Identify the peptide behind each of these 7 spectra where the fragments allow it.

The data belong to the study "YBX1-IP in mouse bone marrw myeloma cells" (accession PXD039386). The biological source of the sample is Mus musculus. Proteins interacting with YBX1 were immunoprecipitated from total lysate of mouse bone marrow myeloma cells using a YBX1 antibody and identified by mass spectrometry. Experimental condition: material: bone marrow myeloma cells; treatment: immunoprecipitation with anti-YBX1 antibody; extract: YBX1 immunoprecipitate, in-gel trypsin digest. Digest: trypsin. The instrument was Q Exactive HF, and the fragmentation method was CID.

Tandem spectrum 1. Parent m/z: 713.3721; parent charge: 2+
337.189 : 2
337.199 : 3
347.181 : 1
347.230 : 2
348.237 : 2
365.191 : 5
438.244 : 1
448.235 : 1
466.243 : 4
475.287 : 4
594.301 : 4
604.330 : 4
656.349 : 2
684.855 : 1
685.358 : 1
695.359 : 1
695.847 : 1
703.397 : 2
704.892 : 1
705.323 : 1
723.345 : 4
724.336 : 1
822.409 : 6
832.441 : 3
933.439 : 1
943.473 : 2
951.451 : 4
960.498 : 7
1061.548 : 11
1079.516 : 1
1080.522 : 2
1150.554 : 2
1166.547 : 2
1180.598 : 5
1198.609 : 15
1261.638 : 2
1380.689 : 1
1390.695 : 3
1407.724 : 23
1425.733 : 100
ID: GGLHTQEVEQSLK, confident
Precursor mass error: +2.6 ppm
Organism: Mus musculus
Precursor neutral mass: 1424.730 Da
Specificity: one end was not made by the enzyme
Peak labels: 337.199 -> a4 | 347.181 -> b4-H2O | 347.230 -> y3 | 365.191 -> b4 | 438.244 -> a5 | 448.235 -> b5-H2O | 466.243 -> b5 | 475.287 -> y4 | 594.301 -> b6 | 604.330 -> y5 | 656.349 -> y11^2 | 684.855 -> y12^2 | 685.358 -> y12^2 isotope | 703.397 -> y6 | 705.323 -> b7-H2O | 723.345 -> b7 | 822.409 -> b8 | 832.441 -> y7 | 933.439 -> b9-H2O | 943.473 -> y8-NH3 | 951.451 -> b9 | 960.498 -> y8 | 1061.548 -> y9 | 1079.516 -> b10 | 1166.547 -> b11 | 1180.598 -> y10-H2O | 1198.609 -> y10 | 1425.733 -> parent

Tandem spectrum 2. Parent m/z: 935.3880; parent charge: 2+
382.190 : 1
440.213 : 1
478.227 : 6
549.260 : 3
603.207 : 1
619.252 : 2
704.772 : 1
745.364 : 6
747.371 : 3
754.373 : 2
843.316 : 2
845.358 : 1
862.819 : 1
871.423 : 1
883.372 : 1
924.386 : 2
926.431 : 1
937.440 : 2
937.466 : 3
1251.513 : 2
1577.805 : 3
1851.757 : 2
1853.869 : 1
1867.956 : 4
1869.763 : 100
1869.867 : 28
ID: NC(+57.02)ESKPEPEETC(+57.02)FDK, tentative
Precursor neutral mass: 1868.761 Da
Peak labels: 619.252 -> b5 | 845.358 -> b7 | 924.386 -> b8-H2O | 1251.513 -> y10 | 1869.763 -> parent

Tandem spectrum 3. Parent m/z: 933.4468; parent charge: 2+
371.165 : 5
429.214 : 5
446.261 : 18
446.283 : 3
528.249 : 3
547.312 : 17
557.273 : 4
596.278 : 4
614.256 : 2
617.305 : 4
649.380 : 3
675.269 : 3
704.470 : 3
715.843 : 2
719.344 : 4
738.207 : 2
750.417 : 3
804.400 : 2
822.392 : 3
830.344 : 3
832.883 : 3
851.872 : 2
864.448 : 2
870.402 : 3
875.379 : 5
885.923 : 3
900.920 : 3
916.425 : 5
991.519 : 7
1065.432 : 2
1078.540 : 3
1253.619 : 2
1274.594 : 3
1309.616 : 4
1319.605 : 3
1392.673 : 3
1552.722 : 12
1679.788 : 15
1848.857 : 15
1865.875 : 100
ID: SVQNQGSSSQNTTTPTTK, fairly confident
Precursor mass error: +1.5 ppm
Organism: Mus musculus
Precursor neutral mass: 1864.879 Da
Specificity: one end was not made by the enzyme
Peak labels: 371.165 -> internal-QNQ | 429.214 -> b4 | 446.261 -> y4 | 547.312 -> y5 | 557.273 -> b5 | 596.278 -> b6-H2O | 719.344 -> y14^2 | 875.379 -> b9 | 991.519 -> y9 | 1078.540 -> y10 | 1309.616 -> y13 | 1319.605 -> b13 | 1679.788 -> y16

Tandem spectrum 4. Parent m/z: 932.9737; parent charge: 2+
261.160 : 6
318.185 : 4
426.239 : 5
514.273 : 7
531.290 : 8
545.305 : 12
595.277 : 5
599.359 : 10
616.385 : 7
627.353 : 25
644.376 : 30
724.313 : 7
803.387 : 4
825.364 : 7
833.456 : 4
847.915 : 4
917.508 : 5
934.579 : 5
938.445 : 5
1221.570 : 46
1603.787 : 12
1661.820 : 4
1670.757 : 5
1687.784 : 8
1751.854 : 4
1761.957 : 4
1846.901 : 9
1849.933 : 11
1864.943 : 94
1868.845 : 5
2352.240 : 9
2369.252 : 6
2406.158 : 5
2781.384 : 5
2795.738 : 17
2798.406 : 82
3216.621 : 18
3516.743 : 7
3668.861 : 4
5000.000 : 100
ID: LFVGNLPADITEDE(+57.02)FK, tentative; alternatively LFVGNLPADITED(+57.02)EFK, doubtful; alternatively LFVGNLPADITEDEFK(+57.02), doubtful
Positional isomers that this scan does not fully resolve.
Precursor neutral mass: 1863.933 Da
Peak labels, taking the likeliest candidate: 261.160 -> b2 | 514.273 -> b5-NH3 | 531.290 -> b5 | 595.277 -> y4 | 616.385 -> a6 | 627.353 -> b6-NH3 | 644.376 -> b6 | 724.313 -> y5 | 825.364 -> y6 | 938.445 -> y7 | 1221.570 -> y10 | 1751.854 -> y15 | 1864.943 -> parent

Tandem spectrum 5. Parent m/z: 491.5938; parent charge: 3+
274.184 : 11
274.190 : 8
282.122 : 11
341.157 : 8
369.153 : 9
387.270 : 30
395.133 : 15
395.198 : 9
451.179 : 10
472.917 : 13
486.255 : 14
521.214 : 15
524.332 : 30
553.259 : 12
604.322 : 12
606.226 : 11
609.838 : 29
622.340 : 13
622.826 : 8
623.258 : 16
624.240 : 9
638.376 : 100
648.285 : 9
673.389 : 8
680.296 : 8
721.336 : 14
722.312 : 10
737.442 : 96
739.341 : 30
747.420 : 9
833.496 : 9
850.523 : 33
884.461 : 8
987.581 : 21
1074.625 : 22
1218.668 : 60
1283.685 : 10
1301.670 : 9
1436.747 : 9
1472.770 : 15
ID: GNT(-18.01)SGSHIVNHLVR, fairly confident
Precursor mass error: -3.3 ppm
Organism: Mus musculus
Precursor neutral mass: 1471.760 Da
Peak labels: 274.190 -> y2 | 282.122 -> internal-GSH | 369.153 -> internal-SGSH | 387.270 -> y3 | 524.332 -> y4 | 606.226 -> b7-NH3 | 609.838 -> y11^2 | 623.258 -> b7 | 638.376 -> y5 | 737.442 -> y6 | 833.496 -> y7-NH3 | 850.523 -> y7 | 987.581 -> y8 | 1074.625 -> y9 | 1218.668 -> y11 | 1283.685 -> y12-H2O | 1472.770 -> parent

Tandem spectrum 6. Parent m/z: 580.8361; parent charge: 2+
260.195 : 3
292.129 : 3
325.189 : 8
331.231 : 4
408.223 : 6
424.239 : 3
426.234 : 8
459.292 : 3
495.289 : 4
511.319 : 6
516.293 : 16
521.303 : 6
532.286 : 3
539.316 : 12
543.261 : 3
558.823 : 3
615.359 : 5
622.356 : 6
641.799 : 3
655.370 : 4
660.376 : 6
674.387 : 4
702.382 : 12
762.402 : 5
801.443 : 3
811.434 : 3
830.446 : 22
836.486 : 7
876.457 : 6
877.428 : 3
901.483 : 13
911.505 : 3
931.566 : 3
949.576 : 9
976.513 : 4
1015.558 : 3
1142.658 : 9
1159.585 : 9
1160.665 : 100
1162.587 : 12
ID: QT(-18.01)LTIYQALK, fairly confident
Precursor mass error: -2.1 ppm
Organism: Mus musculus
Precursor neutral mass: 1159.658 Da
Peak labels: 260.195 -> y2 | 325.189 -> b3 | 331.231 -> y3 | 408.223 -> b4-H2O | 426.234 -> b4 | 459.292 -> y4 | 521.303 -> b5-H2O | 539.316 -> b5 | 622.356 -> y5 | 674.387 -> a6 | 702.382 -> b6 | 830.446 -> b7 | 836.486 -> y7 | 901.483 -> b8 | 931.566 -> y8-H2O | 949.576 -> y8 | 1160.665 -> parent

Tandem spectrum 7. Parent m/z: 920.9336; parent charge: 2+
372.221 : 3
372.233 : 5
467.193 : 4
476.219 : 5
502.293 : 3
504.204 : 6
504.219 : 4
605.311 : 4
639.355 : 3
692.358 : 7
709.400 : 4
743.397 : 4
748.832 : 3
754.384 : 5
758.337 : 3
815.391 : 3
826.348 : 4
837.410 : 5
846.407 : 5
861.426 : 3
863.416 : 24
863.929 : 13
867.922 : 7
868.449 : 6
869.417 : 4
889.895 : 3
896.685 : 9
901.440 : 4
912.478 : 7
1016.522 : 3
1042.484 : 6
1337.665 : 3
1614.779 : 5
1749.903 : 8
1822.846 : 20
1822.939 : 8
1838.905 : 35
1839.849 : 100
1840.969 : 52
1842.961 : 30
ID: DPQYGTYYVDHLNQK, fairly confident
Precursor mass error: +5.4 ppm
Organism: Mus musculus
Precursor neutral mass: 1839.853 Da
Specificity: one end was not made by the enzyme
Peak labels: 502.293 -> y4 | 504.204 -> b4 | 639.355 -> y5 | 754.384 -> y6 | 863.416 -> y14^2 | 1016.522 -> y8 | 1337.665 -> y11